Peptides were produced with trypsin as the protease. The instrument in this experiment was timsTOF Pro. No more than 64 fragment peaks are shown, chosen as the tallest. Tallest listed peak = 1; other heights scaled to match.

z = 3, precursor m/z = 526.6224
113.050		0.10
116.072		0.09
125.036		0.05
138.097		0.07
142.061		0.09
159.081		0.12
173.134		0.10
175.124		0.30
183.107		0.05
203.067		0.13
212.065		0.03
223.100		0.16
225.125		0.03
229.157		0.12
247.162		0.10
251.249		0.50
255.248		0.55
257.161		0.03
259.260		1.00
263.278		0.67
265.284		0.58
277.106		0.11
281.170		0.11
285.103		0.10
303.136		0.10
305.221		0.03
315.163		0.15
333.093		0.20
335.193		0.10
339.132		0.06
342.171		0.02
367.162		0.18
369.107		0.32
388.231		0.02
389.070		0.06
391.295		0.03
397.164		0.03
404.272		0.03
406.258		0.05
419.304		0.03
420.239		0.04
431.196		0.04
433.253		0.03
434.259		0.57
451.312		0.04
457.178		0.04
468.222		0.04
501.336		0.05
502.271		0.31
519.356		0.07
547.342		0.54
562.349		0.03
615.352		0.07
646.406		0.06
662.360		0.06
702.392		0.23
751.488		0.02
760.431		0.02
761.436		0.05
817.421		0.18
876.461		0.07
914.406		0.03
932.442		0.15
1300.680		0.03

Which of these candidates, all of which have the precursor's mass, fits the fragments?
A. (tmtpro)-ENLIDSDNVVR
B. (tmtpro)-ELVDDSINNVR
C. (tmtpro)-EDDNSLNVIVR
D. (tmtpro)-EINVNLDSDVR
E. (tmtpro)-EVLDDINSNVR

Candidate B: (tmtpro)-ELVDDSINNVR. Matched b and y ions by option: 1 for A, 11 for B, 1 for C, 2 for D and 8 for E.

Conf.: 0.99
Fragment ions: 257.161: y2-NH3, 388.231: y3, 406.258: a1, 434.259: b1, 502.271: y4, 519.356: a2, 547.342: b2, 615.352: y5, 646.406: b3, 702.392: y6, 761.436: b4, 817.421: y7, 876.461: b5, 932.442: y8